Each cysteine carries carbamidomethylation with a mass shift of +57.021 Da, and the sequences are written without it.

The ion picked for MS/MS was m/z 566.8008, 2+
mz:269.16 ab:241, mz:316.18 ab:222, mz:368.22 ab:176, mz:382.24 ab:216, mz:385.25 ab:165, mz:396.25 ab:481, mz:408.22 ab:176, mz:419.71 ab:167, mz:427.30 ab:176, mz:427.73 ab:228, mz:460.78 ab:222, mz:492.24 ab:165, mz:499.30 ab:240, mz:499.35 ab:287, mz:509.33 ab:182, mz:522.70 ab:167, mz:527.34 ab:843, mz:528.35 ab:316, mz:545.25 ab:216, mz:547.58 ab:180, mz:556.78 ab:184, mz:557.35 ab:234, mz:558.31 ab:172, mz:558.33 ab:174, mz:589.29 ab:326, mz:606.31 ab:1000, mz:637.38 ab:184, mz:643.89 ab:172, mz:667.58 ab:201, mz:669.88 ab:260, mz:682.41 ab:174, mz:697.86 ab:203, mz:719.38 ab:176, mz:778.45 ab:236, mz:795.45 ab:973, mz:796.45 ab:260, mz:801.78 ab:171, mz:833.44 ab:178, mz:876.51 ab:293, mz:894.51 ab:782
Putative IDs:
1) QVSVLPGNVGY 0.99
Mods: none
Formula: C51H81N13O16
Theoretical neutral mass: 1131.5924 Da
Error: -4.7 ppm
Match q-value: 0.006
Protein match: Retinol-binding protein 3 (RBP3, P10745)
Location: 431-441
Residues the ladder does not order: Q1-V4, P6-N8, G10-Y11
Fragment ions:
mz:269.16 ab:241 ?, mz:316.18 ab:222 ?, mz:368.22 ab:176 ?, mz:382.24 ab:216 ?, mz:385.25 ab:165 ?, mz:396.25 ab:481 b4-H2O, mz:408.22 ab:176 ?, mz:419.71 ab:167 ?, mz:427.30 ab:176 ?, mz:427.73 ab:228 ?, mz:460.78 ab:222 ?, mz:492.24 ab:165 y5-NH3, mz:499.30 ab:240 ?, mz:499.35 ab:287 a5, mz:509.33 ab:182 y5 or b5-H2O, mz:522.70 ab:167 ?, mz:527.34 ab:843 b5, mz:528.35 ab:316 b5 iso1, mz:545.25 ab:216 ?, mz:547.58 ab:180 ?, mz:556.78 ab:184 ?, mz:557.35 ab:234 ?, mz:558.31 ab:172 ?, mz:558.33 ab:174 ?, mz:589.29 ab:326 y6-NH3, mz:606.31 ab:1000 y6, mz:637.38 ab:184 ?, mz:643.89 ab:172 ?, mz:667.58 ab:201 ?, mz:669.88 ab:260 ?, mz:682.41 ab:174 ?, mz:697.86 ab:203 ?, mz:719.38 ab:176 y7, mz:778.45 ab:236 b8-NH3, mz:795.45 ab:973 b8, mz:796.45 ab:260 b8 iso1, mz:801.78 ab:171 ?, mz:833.44 ab:178 ?, mz:876.51 ab:293 b9-H2O, mz:894.51 ab:782 b9

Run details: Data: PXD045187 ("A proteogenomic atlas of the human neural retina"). organism=Homo sapiens. Proteogenomic atlas of the healthy human neural retina, combining long-read RNA sequencing, whole-genome sequencing and shotgun proteomics to find novel transcript and protein isoforms. Neural retina from three donors without visual impairment was digested with several proteases to maximise coverage and searched against a custom database of predicted novel open reading frames. Conditions of this sample: material: neural retina; clinical group: healthy (no visual impairment). The protease used was chymotrypsin. The mass spectrometer was timsTOF Pro 2. The fragment scans are low resolution (about ±0.5 m/z).